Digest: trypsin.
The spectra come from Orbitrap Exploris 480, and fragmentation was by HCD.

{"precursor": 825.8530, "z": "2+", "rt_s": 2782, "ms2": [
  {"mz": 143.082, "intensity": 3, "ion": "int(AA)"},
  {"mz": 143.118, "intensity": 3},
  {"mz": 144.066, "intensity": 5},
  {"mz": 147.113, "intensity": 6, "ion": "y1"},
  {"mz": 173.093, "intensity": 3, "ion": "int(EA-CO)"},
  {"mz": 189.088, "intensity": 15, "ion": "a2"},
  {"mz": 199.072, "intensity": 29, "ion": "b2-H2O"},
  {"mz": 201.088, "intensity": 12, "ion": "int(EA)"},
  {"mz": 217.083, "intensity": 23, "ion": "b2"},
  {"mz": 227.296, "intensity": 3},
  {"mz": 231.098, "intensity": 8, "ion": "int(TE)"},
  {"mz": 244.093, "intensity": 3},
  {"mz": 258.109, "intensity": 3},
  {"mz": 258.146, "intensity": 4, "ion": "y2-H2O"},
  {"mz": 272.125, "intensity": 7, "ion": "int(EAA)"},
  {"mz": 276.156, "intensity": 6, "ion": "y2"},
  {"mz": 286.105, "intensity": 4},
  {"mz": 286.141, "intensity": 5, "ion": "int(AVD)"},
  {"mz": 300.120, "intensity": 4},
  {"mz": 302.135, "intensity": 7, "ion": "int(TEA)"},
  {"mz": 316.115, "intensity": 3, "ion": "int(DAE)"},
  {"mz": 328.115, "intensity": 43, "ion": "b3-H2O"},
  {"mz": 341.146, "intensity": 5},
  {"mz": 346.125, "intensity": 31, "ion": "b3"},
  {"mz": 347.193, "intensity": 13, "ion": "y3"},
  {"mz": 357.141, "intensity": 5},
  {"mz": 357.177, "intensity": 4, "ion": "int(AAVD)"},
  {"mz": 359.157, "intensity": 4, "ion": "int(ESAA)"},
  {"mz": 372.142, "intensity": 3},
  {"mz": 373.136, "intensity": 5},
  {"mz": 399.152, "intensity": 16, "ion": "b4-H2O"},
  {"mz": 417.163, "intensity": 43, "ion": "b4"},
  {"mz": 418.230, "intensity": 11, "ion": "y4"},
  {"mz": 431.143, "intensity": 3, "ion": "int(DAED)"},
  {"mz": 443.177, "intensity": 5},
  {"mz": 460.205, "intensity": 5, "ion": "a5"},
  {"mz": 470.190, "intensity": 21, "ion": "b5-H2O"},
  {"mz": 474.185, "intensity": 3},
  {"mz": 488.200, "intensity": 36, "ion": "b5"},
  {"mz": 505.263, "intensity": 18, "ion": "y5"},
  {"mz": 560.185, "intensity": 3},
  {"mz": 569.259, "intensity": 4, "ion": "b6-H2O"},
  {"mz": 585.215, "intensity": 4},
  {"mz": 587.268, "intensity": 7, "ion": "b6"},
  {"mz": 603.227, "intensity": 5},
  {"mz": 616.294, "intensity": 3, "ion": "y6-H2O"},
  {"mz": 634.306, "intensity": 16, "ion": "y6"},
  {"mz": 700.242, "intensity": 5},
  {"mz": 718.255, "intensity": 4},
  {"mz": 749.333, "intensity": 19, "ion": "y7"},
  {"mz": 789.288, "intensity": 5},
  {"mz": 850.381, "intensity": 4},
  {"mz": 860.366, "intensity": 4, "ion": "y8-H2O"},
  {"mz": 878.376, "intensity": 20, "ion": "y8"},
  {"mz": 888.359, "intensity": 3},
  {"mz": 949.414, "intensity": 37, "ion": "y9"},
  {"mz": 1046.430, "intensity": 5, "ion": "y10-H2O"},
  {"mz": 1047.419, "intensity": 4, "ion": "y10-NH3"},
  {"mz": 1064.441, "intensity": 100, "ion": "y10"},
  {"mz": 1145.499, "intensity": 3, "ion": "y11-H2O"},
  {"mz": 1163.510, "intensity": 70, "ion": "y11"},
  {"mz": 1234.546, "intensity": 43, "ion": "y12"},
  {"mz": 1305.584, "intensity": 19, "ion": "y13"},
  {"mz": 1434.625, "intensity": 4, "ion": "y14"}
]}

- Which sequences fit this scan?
  DTEAAVDAEDESAAEK (confident, 99%)